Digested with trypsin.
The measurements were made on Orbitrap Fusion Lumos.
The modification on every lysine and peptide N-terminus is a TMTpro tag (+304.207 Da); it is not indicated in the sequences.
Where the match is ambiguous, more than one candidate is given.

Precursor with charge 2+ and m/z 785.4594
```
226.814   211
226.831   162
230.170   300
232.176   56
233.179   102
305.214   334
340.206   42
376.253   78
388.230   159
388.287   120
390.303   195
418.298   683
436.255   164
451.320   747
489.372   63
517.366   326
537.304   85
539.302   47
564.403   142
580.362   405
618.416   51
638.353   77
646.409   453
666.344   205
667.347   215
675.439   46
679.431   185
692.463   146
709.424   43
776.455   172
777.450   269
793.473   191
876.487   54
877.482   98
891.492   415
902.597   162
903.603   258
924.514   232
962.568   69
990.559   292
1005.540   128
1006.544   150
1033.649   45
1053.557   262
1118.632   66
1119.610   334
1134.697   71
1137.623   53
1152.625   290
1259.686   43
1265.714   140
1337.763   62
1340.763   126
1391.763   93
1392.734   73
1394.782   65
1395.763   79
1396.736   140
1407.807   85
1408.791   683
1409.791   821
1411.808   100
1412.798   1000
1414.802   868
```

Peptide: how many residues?
It contains 8 residues.

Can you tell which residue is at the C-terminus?
Lysine (K)

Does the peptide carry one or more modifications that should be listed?
Modifications to report: none.

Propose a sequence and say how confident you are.
  LVEMNVEK - almost certain

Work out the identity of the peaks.
451.320: y_1, 418.298: b_1, 646.409: b_3, 891.492: b_5, 580.362: y_2, 1119.610: b_7, 305.214: whole tag, 517.366: b_2, 990.559: b_6, 1152.625: y_7, 777.450: b_4, 1053.557: y_6, 924.514: y_5, 390.303: a_1, 793.473: y_4, 679.431: y_3, 776.455: precursor-H2O++, 962.568: a_6, 489.372: a_2, 618.416: a_3

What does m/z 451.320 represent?
Ion: y_1. m/z: 451.320. Corresponds to the last residue (K), charge 1+.